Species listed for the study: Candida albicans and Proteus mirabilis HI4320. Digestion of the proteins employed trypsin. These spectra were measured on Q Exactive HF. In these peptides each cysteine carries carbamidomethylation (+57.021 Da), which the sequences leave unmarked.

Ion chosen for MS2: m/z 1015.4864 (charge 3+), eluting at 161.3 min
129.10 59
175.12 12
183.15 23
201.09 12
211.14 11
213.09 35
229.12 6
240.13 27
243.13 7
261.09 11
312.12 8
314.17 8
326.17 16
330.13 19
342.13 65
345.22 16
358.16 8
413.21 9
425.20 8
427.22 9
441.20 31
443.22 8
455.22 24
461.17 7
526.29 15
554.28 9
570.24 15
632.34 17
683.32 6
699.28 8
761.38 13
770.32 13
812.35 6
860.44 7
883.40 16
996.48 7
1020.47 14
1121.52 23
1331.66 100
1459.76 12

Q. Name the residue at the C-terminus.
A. Arginine, i.e. R.

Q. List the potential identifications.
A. LPDEVEEAIEAEMEKPITCVESAELGR
Confidence: very strong, 99%

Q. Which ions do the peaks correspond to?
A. y1 175.12; a2 183.15; internal-EA 201.09; b2 211.14; internal-PD 213.09; internal-EV 229.12; internal-IE 243.13; internal-EM 261.09; internal-EEA-H2O 312.12; internal-EAI 314.17; b3 326.17; internal-EEA 330.13; internal-PDE 342.13; y3 345.22; internal-EVE 358.16; a4 427.22; internal-PDEV 441.20; internal-EEAI 443.22; b4 455.22; internal-EAEM 461.17; a5 526.29; b5 554.28; internal-PDEVE 570.24; y6 632.34; b6 683.32; internal-PDEVEE 699.28; y7 761.38; b7 812.35; y8 860.44; b8 883.40; b9 996.48; y9 1020.47; y10 1121.52; y12 1331.66; y13 1459.76

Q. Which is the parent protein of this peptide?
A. Phosphoglucosamine mutase (glmM, B4F2B5, Proteus mirabilis), residues 121 to 147.